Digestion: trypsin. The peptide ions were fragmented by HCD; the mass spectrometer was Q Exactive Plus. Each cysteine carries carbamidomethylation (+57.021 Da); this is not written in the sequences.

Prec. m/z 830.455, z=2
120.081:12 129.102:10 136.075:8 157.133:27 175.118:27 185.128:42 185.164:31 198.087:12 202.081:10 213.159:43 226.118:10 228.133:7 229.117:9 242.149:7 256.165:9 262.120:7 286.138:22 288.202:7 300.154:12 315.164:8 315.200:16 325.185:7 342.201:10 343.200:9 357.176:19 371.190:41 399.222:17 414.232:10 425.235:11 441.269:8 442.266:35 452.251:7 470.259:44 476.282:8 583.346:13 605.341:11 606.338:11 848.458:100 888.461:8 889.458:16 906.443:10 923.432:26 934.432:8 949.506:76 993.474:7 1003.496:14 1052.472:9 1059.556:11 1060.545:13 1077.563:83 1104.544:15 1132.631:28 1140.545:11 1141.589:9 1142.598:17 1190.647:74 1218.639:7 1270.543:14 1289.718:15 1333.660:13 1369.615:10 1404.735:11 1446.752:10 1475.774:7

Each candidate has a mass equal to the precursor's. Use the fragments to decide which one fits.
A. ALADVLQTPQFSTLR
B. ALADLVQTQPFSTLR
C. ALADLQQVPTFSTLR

ALADVLQTPQFSTLR, labeled A. Looking at matched b and y ions, we get 15 for A, 13 for B and 9 for C.

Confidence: 99%
Identified fragments: [(120.081, "imm. F"), (157.133, "a2"), (175.118, "y1"), (185.128, "b2"), (185.164, "VL-CO internal"), (213.159, "VL internal"), (226.118, "PQ internal"), (242.149, "LQ internal"), (256.165, "b3"), (286.138, "ADV internal"), (288.202, "y2"), (300.154, "LAD internal"), (371.190, "b4"), (399.222, "LADV internal"), (442.266, "a5"), (452.251, "b5-H2O"), (470.259, "b5"), (476.282, "y4"), (583.346, "b6"), (605.341, "y5-H2O"), (848.458, "y7"), (949.506, "y8"), (1059.556, "y9-H2O"), (1060.545, "y9-NH3"), (1077.563, "y9"), (1190.647, "y10"), (1289.718, "y11"), (1404.735, "y12"), (1475.774, "y13")]